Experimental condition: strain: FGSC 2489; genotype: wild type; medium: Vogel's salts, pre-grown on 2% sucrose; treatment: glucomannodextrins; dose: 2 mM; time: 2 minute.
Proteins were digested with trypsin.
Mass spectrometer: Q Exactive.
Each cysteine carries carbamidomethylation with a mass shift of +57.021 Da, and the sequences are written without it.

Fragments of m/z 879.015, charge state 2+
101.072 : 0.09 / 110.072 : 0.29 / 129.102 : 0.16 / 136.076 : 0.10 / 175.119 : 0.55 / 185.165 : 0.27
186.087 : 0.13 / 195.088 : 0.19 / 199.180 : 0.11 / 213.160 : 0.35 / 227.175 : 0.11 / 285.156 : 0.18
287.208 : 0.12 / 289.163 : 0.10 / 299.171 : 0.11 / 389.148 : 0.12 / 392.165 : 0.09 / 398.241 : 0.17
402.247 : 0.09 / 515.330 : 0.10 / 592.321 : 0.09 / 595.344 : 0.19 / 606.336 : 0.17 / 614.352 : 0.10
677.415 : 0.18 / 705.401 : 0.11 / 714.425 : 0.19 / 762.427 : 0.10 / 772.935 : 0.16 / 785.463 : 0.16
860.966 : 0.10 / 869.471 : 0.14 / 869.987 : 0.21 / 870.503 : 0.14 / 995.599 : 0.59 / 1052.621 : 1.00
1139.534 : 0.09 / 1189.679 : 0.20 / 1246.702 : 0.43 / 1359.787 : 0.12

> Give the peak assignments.
immonium Q	101.072
immonium H	110.072
y1+	175.119
a2+	185.165
internal-GQ	186.087
internal-GH	195.088
internal-LI-CO	199.180
b2+	213.160
internal-LI	227.175
internal-VGQ	285.156
y2+	289.163
internal-GQL	299.171
b4+	398.241
y3+	402.247
y4+	515.330
y11++	595.344
b7+	705.401
y6+	714.425
b8+	762.427
y15++	772.935
y7+	785.463
precursor-NH3++	870.503
y9+	995.599
y10+	1052.621
y11+	1189.679
y12+	1246.702
y13+	1359.787

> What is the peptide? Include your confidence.
IVGQLGHGPLAAQLINR
Posterior probability: 0.99
Next best: none close

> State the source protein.
Small ribosomal subunit protein mS27 (mrp13, Q7RYW7), residues 347 to 363.

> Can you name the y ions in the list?
y1, y2, y3, y4, y6, y7, y9, y10, y11, y12, y13 and y15.